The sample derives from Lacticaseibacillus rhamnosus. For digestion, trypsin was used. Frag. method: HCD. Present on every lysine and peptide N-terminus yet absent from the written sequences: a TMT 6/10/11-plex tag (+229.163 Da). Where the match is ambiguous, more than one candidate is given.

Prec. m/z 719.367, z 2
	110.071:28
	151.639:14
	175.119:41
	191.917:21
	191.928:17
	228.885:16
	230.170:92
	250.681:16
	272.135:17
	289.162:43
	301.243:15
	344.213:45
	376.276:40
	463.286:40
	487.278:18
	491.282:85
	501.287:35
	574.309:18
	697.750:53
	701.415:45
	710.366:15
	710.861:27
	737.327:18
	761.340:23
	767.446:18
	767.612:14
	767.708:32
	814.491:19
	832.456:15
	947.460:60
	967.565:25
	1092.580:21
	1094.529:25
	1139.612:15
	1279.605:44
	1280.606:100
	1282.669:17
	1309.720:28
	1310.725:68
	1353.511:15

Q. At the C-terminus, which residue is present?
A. Residue: arginine (R).

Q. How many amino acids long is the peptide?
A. Residue count: 10.

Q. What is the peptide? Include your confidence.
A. {"NFPIMSTENR": 0.90}

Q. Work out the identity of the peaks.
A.
175.119,y1
289.162,y2
737.327,y6
947.460,y8
1094.529,y9
344.213,b1
491.282,b2
701.415,b4
832.456,b5
272.135,y2-NH3
463.286,a2
710.366,precursor-H2O^2
710.861,precursor-NH3^2
230.170,tag ion

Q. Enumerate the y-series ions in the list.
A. y1, y2, y6, y8 and y9.

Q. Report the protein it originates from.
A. Exopolyphosphatase (BWR10_12705, A0A180BDZ5), residues 424 to 433; the same sequence is also encoded elsewhere (other genes: 1).

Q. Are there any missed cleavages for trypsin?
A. Zero missed sites.

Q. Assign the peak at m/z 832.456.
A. That peak, m/z 832.456, is b5: the first 5 residues (NFPIM), charge 1+.